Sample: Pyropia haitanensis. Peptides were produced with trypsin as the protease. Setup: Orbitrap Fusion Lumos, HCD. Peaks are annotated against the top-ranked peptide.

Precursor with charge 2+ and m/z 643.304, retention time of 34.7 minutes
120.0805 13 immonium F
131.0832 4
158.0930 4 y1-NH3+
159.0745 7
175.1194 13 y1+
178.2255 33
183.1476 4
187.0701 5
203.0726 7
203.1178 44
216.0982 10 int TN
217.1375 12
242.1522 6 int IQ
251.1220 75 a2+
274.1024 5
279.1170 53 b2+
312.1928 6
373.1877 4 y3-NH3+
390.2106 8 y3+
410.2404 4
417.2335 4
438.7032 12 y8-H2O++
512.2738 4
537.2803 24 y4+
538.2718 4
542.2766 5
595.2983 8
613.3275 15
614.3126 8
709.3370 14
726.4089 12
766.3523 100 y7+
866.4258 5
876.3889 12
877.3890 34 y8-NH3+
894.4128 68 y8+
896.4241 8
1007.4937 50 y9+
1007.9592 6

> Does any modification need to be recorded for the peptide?
No, nothing to report.

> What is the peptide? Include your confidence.
FMIQGGDFTNR [0.99]

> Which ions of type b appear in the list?
b2.

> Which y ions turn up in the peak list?
y1, y3, y4, y7, y8 and y9.

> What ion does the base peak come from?
The signal at m/z 766.3523 corresponds to y7+, namely the last 7 residues (GGDFTNR), charge 1+.

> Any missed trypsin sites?
Zero missed sites.